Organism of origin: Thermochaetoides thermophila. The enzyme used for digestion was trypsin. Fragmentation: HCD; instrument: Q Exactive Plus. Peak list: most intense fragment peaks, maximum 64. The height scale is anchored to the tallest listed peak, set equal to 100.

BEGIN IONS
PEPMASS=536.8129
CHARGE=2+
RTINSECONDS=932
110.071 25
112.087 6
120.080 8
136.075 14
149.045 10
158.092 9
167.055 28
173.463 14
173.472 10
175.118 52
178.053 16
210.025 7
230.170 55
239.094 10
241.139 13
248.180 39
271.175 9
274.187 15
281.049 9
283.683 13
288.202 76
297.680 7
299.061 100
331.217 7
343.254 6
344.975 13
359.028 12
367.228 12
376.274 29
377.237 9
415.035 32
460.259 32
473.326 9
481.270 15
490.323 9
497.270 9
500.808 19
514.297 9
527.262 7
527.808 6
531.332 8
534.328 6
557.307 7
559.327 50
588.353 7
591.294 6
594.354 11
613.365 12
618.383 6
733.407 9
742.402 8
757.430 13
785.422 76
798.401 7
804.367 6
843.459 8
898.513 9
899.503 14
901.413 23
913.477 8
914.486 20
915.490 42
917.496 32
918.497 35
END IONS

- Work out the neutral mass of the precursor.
  It is 1071.611 Da, since (m/z − 1.00728) × 2 gives that value.

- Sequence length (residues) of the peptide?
  Peptide length = 7 residues.

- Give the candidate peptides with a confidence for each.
  [TMT6plex]-TEVPELR [fairly high, 95%]

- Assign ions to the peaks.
  112.087 = imm. R-17; 158.092 = y1-17; 175.118 = y1; 230.170 = whole tag; 271.175 = y2-17; 288.202 = y2; 331.217 = b1; 460.259 = b2; 497.270 = y4-17; 514.297 = y4; 527.808 = precursor-18(2+); 531.332 = a3; 559.327 = b3; 613.365 = y5; 742.402 = y6; 757.430 = a5; 785.422 = b5; 898.513 = b6